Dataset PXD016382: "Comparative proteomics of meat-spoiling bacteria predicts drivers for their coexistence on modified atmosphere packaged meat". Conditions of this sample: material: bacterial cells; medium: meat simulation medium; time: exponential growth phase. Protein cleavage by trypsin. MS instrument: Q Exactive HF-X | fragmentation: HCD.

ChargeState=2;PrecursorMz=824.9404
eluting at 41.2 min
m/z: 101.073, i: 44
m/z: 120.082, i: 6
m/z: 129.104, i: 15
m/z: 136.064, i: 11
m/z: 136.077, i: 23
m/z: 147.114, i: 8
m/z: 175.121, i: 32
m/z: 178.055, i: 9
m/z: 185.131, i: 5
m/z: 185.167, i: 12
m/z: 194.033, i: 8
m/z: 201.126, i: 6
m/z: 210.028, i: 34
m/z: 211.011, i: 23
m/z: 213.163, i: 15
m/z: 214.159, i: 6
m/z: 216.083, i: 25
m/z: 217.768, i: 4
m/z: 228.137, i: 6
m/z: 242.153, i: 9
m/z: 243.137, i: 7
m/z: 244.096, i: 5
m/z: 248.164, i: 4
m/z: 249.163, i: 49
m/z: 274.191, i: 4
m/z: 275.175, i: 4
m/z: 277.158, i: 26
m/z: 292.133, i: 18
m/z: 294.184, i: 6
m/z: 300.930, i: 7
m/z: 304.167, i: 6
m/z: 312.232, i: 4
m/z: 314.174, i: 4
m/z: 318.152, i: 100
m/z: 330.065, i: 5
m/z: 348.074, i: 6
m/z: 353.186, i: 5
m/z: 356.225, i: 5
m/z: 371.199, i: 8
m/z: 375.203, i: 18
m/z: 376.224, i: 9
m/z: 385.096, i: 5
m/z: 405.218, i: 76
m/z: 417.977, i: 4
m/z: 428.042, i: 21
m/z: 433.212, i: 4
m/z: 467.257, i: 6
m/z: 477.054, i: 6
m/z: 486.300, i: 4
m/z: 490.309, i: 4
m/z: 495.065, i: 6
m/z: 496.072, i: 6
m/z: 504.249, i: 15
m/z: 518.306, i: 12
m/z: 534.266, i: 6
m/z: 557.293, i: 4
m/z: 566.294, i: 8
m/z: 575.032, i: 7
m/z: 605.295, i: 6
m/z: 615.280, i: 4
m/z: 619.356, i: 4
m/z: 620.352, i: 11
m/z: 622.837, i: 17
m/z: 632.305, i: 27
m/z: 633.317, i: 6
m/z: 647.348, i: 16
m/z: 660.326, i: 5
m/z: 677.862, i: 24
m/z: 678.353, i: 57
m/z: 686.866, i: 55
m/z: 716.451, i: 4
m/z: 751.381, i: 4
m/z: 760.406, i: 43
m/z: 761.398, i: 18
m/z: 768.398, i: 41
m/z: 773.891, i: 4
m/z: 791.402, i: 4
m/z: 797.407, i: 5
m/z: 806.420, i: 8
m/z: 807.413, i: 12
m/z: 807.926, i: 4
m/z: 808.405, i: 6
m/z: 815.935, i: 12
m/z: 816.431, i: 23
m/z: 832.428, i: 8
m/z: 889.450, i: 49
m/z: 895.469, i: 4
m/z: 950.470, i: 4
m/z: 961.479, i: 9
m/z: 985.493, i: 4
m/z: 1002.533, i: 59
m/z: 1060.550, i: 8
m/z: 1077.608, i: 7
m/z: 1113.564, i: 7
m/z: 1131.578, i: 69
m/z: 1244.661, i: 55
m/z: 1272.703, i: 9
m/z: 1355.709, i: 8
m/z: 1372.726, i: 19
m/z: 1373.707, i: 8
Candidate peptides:
1. LYQLELEKQEAER	0.99
Chemical formula: C72H117N19O25
Mass error: +11.8 ppm
Matched intensity: 63%
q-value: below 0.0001
Order not fixed by the main ion series: none
Ions assigned: imm. Q = 101.073, imm. Y = 136.077, y1 = 175.121, int(QL-CO) = 214.159, int(QL) = 242.153, int(LE) = 243.137, a2 = 249.163, b2 = 277.158, int(YQ) = 292.133, y2 = 304.167, int(QLE-H2O) = 353.186, int(LEL) = 356.225, int(QLE) = 371.199, y3 = 375.203, b3 = 405.218, a4 = 490.309, y4 = 504.249, b4 = 518.306, int(YQLE) = 534.266, y9-H2O²⁺ = 557.293, y9²⁺ = 566.294, y5-NH3 = 615.280, a5 = 619.356, y10²⁺ = 622.837, y5 = 632.305, b5 = 647.348, y11-H2O²⁺ = 677.862, y11-NH3²⁺ = 678.353, y11²⁺ = 686.866, y6 = 760.406, y12²⁺ = 768.398, parent-H2O²⁺ = 815.935, parent-NH3²⁺ = 816.431, y7 = 889.450, y8 = 1002.533, y9-H2O = 1113.564, y9 = 1131.578, y10 = 1244.661, y11-NH3 = 1355.709, y11 = 1372.726